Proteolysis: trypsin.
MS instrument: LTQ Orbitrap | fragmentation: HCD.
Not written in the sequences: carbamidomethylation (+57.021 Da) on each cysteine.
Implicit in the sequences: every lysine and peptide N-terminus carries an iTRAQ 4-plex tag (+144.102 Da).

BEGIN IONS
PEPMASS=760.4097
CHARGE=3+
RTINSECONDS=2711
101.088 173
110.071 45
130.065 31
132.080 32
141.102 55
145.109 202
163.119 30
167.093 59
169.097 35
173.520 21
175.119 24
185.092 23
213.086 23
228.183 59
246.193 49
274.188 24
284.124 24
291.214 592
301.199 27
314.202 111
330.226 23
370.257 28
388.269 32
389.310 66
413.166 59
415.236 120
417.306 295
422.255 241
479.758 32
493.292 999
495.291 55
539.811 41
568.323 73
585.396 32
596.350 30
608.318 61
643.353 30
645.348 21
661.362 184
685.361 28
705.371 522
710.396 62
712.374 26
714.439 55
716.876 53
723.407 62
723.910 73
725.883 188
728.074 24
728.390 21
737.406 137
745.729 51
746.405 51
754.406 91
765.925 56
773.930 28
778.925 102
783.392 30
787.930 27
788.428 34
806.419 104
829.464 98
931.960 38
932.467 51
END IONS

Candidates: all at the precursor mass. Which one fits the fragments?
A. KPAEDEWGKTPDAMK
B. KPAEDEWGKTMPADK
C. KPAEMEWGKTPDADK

KPAEDEWGKTPDAMK, candidate A. In terms of matched b and y ions, the counts are 20 for A, 17 for B and 6 for C.

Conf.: 99%
Annotation: 291.214 is y(1) | 422.255 is y(2) | 493.292 is y(3) | 608.318 is y(4) | 705.371 is y(5) | 806.419 is y(6) | 539.811 is y(7)(2+) | 568.323 is y(8)(2+) | 661.362 is y(9)(2+) | 725.883 is y(10)(2+) | 783.392 is y(11)(2+) | 931.960 is y(14)(2+) | 417.306 is b(1) | 585.396 is b(3) | 714.439 is b(4) | 829.464 is b(5) | 415.236 is b(5)(2+) | 479.758 is b(6)(2+) | 737.406 is b(9)(2+) | 787.930 is b(10)(2+) | 274.188 is y(1)-NH3 | 716.876 is y(10)-H2O(2+) | 778.925 is b(10)-H2O(2+) | 389.310 is a(1) | 754.406 is precursor-H2O(3+) | 141.102 is PA-CO internal | 169.097 is PA internal | 185.092 is PD-CO internal | 213.086 is PD internal | 284.124 is PDA internal | 330.226 is GK internal | 413.166 is PAED internal | 645.348 is EWGK internal | 145.109 is intact tag | 788.428 is b(10)(2+)+i | 932.467 is y(14)(2+)+i